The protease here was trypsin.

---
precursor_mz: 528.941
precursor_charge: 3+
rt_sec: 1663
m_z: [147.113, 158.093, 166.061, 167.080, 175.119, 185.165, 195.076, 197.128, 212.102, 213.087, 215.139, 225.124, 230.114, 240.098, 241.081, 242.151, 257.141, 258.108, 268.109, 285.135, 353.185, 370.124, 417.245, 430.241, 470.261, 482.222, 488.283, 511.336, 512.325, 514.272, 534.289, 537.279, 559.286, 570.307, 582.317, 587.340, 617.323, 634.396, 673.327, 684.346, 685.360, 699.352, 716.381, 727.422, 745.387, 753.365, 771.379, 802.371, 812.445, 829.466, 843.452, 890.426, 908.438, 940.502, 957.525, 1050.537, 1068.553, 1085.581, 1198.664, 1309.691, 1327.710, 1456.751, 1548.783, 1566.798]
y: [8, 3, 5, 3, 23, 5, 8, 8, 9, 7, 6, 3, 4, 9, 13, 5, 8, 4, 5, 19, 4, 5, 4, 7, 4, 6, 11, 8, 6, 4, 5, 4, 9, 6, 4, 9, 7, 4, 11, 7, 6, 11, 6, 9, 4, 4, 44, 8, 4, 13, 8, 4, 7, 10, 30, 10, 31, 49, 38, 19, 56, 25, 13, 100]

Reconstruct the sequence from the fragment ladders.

The precursor sits at m/z 528.941 with charge 3+, so the neutral mass is 1583.801 Da.

y ladder, read from the C-terminal end, beginning with water plus a proton (19.018):
y1 175.119: +156.101 = R
y? 587.340: +412.221 = an unassigned stretch
y? 716.381: +129.041 = E
y? 829.466: +113.085 = L/I
y? 957.525: +128.059 = Q
y? 1085.581: +128.056 = Q
y? 1198.664: +113.083 = L/I
y? 1327.710: +129.046 = E
y? 1456.751: +129.041 = E
Remaining mass between the last y ion and MH+: 128.06 = Q

Partial sequence: QEELQQLE[412.221 Da]R. I and L are not distinguished.

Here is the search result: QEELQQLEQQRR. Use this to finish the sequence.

QQR weighs 412.218, for the gap of 412.221.
Peptide mass: 1583.802 Da (calculated).

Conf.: near certain
Marked peaks: 158.09 -> y1-NH3, 175.12 -> y1, 230.11 -> a2, 240.10 -> b2-H2O, 241.08 -> b2-NH3, 242.15 -> internal LQ, 258.11 -> b2, 370.12 -> b3-NH3, 470.26 -> y7-H2O(2+), 482.22 -> b4-H2O, 534.29 -> y8-H2O(2+), 570.31 -> y4-NH3, 587.34 -> y4, 699.35 -> y5-NH3, 716.38 -> y5, 812.45 -> y6-NH3, 829.47 -> y6, 940.50 -> y7-NH3, 957.53 -> y7, 1068.55 -> y8-NH3, 1085.58 -> y8, 1198.66 -> y9, 1309.69 -> y10-H2O, 1327.71 -> y10, 1456.75 -> y11